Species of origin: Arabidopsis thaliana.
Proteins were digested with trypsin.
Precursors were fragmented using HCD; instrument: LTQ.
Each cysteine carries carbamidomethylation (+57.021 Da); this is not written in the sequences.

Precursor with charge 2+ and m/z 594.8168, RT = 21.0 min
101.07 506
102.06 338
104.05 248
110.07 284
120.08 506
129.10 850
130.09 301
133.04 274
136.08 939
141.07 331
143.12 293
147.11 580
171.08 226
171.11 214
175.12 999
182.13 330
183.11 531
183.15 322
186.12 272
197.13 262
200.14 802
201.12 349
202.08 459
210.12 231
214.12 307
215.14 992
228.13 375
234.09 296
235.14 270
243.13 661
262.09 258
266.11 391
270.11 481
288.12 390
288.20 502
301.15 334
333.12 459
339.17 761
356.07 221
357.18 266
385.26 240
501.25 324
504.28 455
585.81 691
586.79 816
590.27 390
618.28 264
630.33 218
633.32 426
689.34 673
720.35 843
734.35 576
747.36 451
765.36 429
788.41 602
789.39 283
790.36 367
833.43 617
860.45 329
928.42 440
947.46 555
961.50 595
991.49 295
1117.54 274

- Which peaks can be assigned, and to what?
  101.07	a1
102.06	Imm-E
175.12	y1
200.14	a2
210.12	b2-H2O
228.13	b2
288.20	y2
339.17	b3-NH3
504.28	y4
585.81	precursor-H2O++
633.32	y5
720.35	y6
833.43	y7
961.50	y8

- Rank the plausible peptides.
  1) QVQLSESEIR - 0.99

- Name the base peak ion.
  Ion y1 is the peak at m/z 175.12: the last residue (R), charge 1+.

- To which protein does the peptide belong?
  Serine/threonine-protein phosphatase PP1 isozyme 8 (TOPP8, O82734), residues 29 to 38; number of other genes with the same peptide: 2.